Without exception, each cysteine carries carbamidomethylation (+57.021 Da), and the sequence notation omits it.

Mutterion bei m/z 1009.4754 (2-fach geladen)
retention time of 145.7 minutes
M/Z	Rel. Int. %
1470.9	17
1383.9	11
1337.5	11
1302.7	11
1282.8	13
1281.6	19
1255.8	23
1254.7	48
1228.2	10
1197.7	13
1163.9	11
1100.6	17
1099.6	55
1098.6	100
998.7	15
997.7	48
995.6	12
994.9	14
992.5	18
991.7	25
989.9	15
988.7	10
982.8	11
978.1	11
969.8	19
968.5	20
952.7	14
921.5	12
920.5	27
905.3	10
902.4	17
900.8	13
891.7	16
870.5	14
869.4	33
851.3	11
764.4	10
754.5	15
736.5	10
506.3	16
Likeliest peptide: FALDTSEGVTQDTFSLMR, very strong
Theoretical neutral mass: 2016.9463 Da; Backbone bonds with an ion: 10 of 17; Observed mass: 2016.936 Da; Termini: one end was not made by the enzyme
Peak labels: y(4) = 506.3, y(6) = 754.5, y(7) = 869.4, y(8) = 997.7, y(9) = 1098.6, y(10) = 1197.7, y(11) = 1254.7, y(12) = 1383.9, y(13) = 1470.9, y(16)(2+) = 900.8, b(7) = 764.4, b(9) = 920.5, b(9)-H2O = 902.4, y(6)-H2O or a(7) = 736.5, y(7) M+1 = 870.5, b(9) M+1 = 921.5, y(8) M+1 = 998.7, y(9) M+1 = 1099.6, y(11) M+1 = 1255.8

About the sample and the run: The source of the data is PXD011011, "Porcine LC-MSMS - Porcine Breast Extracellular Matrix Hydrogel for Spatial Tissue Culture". Sample species: Sus scrofa domesticus. Sample details: material: decellularized breast fatty tissue extracellular matrix. Digested with trypsin. The peptides were measured on LTQ Orbitrap Elite. Fragment m/z values are accurate only to about 0.5.